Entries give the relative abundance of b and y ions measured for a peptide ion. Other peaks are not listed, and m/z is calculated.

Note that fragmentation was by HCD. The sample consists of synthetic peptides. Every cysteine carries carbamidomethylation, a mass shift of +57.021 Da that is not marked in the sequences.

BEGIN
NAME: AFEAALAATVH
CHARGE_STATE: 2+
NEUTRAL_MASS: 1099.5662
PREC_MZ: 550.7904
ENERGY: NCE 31
|Product m/z|rel. int. (%)|ion|
|:-:|:-:|:-:|
|156.077|70|y1|
|219.113|100|b2|
|255.145|24|y2|
|306.179|4|y6^2|
|341.698|1|y7^2|
|348.155|56|b3|
|356.193|25|y3|
|419.193|27|b4|
|427.230|40|y4|
|490.230|17|b5|
|498.267|70|y5|
|603.314|5|b6|
|611.351|52|y6|
|674.351|2|b7|
|682.388|48|y7|
|753.425|51|y8|
|882.468|38|y9|
END

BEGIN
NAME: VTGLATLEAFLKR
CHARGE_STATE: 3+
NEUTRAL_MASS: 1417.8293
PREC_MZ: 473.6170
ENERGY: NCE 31
|Product m/z|rel. int. (%)|ion|
|:-:|:-:|:-:|
|175.119|34|y1|
|201.123|52|b2|
|258.145|6|b3|
|282.187|2|y4^2|
|303.214|13|y2|
|317.705|6|y5^2|
|371.229|2|b4|
|382.227|7|y6^2|
|416.298|17|y3|
|438.769|25|y7^2|
|442.266|1|b5|
|489.293|51|y8^2|
|524.811|85|y9^2|
|563.366|28|y4|
|581.353|20|y10^2|
|609.864|100|y11^2|
|634.404|60|y5|
|660.388|75|y12^2|
|763.446|91|y6|
|876.530|49|y7|
|977.578|48|y8|
|1048.615|36|y9|
|1161.699|2|y10|
END

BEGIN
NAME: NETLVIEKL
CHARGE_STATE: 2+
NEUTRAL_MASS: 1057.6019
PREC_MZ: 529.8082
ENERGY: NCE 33
|Product m/z|rel. int. (%)|ion|
|:-:|:-:|:-:|
|132.102|10|y1|
|244.093|92|b2|
|260.197|100|y2|
|301.200|2|y5^2|
|345.140|29|b3|
|357.742|2|y6^2|
|389.239|61|y3|
|458.225|10|b4|
|502.324|86|y4|
|601.392|70|y5|
|714.476|41|y6|
|815.524|71|y7|
|944.566|7|y8|
END

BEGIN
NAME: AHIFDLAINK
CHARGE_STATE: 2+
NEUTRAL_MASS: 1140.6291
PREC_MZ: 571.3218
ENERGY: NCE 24
|Product m/z|rel. int. (%)|ion|
|:-:|:-:|:-:|
|209.103|100|b2|
|261.156|20|y2|
|322.187|47|b3|
|535.803|27|y9^2|
|558.361|13|y5|
|584.283|13|b5|
|673.388|13|y6|
|768.404|20|b7|
|820.456|67|y7|
|881.488|13|b8|
|933.540|100|y8|
END

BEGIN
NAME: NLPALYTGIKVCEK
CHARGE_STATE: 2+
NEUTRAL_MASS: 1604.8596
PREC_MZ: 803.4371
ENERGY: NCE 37
|Product m/z|rel. int. (%)|ion|
|:-:|:-:|:-:|
|147.113|27|y1|
|228.134|54|b2|
|276.155|12|y2|
|325.187|31|b3|
|396.224|17|b4|
|436.186|69|y3|
|467.755|10|y8^2|
|509.308|8|b5|
|535.254|65|y4|
|549.287|15|y9^2|
|605.829|21|y10^2|
|641.347|19|y11^2|
|663.349|79|y5|
|689.874|48|y12^2|
|776.433|21|y6|
|833.455|83|y7|
|934.503|100|y8|
|1097.566|88|y9|
|1210.650|44|y10|
|1281.687|25|y11|
|1378.740|48|y12|
END

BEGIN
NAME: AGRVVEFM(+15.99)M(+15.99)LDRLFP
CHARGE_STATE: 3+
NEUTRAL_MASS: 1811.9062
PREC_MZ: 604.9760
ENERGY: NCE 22
|Product m/z|rel. int. (%)|ion|
|:-:|:-:|:-:|
|116.071|38|y1|
|263.139|7|y2|
|453.729|4|b8^2|
|454.239|2|y7^2|
|483.304|1|b5|
|527.246|5|b9^2|
|527.757|3|y8^2|
|612.346|2|b6|
|647.351|3|y5|
|719.352|8|b12^2|
|759.415|2|b7|
|760.435|3|y6|
|775.895|43|b13^2|
|849.429|100|b14^2|
|906.450|1|b8|
|907.471|3|y7|
END

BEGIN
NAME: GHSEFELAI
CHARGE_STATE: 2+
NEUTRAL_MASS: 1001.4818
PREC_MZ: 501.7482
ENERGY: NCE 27
|Product m/z|rel. int. (%)|ion|
|:-:|:-:|:-:|
|132.102|77|y1|
|195.088|6|b2|
|203.139|54|y2|
|282.120|4|b3|
|316.223|2|y3|
|344.140|7|b6^2|
|400.682|18|b7^2|
|411.162|8|b4|
|436.201|5|b8^2|
|558.231|13|b5|
|687.273|92|b6|
|800.357|100|b7|
|871.394|57|b8|
END

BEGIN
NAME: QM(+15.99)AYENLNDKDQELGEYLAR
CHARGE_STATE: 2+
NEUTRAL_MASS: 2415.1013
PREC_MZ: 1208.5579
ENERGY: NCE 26
|Product m/z|rel. int. (%)|ion|
|:-:|:-:|:-:|
|175.119|60|y1|
|246.156|20|y2|
|276.101|20|b2|
|347.138|20|b3|
|359.240|20|y3|
|510.202|20|b4|
|522.303|60|y4|
|639.244|20|b5|
|708.367|60|y6|
|821.452|40|y7|
|950.494|20|y8|
|1035.492|60|y17^2|
|1071.011|80|y18^2|
|1078.553|100|y9|
|1095.441|20|b9|
|1193.580|80|y10|
|1321.675|100|y11|
|1338.563|20|b11|
|1436.702|40|y12|
|1550.745|60|y13|
|1663.829|20|y14|
|1777.871|40|y15|
END

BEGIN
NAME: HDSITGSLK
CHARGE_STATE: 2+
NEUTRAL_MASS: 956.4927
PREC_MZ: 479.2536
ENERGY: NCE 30
|Product m/z|rel. int. (%)|ion|
|:-:|:-:|:-:|
|147.113|75|y1|
|253.093|90|b2|
|260.197|22|y2|
|340.125|13|b3|
|347.229|9|y3|
|349.659|1|b7^2|
|404.250|14|y4|
|406.201|5|b8^2|
|453.209|13|b4|
|505.298|23|y5|
|554.257|7|b5|
|611.278|13|b6|
|618.382|7|y6|
|698.310|38|b7|
|705.414|72|y7|
|811.394|14|b8|
|820.441|100|y8|
END

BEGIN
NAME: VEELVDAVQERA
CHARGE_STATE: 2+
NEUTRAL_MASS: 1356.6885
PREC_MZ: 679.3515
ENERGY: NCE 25
|Product m/z|rel. int. (%)|ion|
|:-:|:-:|:-:|
|229.118|79|b2|
|246.156|9|y2|
|358.161|82|b3|
|375.199|14|y3|
|444.233|4|y8^2|
|471.245|62|b4|
|500.775|2|y9^2|
|503.257|41|y4|
|565.296|9|y10^2|
|570.313|22|b5|
|602.326|27|y5|
|629.817|4|y11^2|
|634.828|4|b11^2|
|673.363|28|y6|
|685.340|6|b6|
|756.377|9|b7|
|788.390|100|y7|
|855.446|4|b8|
|887.458|57|y8|
|1000.542|22|y9|
|1129.585|28|y10|
|1258.627|2|y11|
END

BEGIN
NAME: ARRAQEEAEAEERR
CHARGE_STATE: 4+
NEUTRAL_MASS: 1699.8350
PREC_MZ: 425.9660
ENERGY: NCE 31
|Product m/z|rel. int. (%)|ion|
|:-:|:-:|:-:|
|166.114|31|y2^2|
|175.119|31|y1|
|230.635|100|y3^2|
|330.675|46|y5^2|
|421.217|23|b7^2|
|430.715|31|y7^2|
|456.736|23|b8^2|
|495.236|23|y8^2|
|521.257|69|b9^2|
|556.776|23|b10^2|
|559.757|15|y9^2|
|621.297|54|b11^2|
|685.818|8|b12^2|
END

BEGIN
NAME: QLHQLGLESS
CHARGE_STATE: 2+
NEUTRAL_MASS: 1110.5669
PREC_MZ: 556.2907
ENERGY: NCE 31
|Product m/z|rel. int. (%)|ion|
|:-:|:-:|:-:|
|106.050|40|y1|
|193.082|100|y2|
|242.150|14|b2|
|322.124|8|y3|
|339.190|12|b6^2|
|379.209|23|b3|
|395.732|9|b7^2|
|460.253|16|b8^2|
|503.769|4|b9^2|
|507.267|16|b4|
|620.352|19|b5|
|677.373|40|b6|
|790.457|51|b7|
|870.432|3|y8|
|919.500|37|b8|
|1006.532|5|b9|
END

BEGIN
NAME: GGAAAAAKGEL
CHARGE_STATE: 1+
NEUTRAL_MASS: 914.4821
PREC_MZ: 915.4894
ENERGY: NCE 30
|Product m/z|rel. int. (%)|ion|
|:-:|:-:|:-:|
|186.087|5|b3|
|257.124|25|b4|
|328.162|52|b5|
|399.199|100|b6|
|446.261|69|y4|
|470.236|57|b7|
|517.298|44|y5|
|588.335|22|y6|
|598.331|14|b8|
|655.352|31|b9|
|659.372|9|y7|
|784.395|48|b10|
END

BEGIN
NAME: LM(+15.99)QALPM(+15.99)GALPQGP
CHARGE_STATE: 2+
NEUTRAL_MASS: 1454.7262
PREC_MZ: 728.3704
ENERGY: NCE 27
|Product m/z|rel. int. (%)|ion|
|:-:|:-:|:-:|
|116.071|10|y1|
|173.092|21|y2|
|261.127|5|b2|
|301.151|4|y3|
|389.185|8|b3|
|398.203|100|y4|
|460.222|27|b4|
|511.287|13|y5|
|573.307|28|b5|
|639.346|2|y7|
|670.359|2|b6|
|817.395|2|b7|
|874.416|2|b8|
|883.434|49|y9|
|945.453|14|b9|
|996.518|2|y10|
|1058.537|32|b10|
|1283.649|3|b12|
|1340.670|1|b13|
END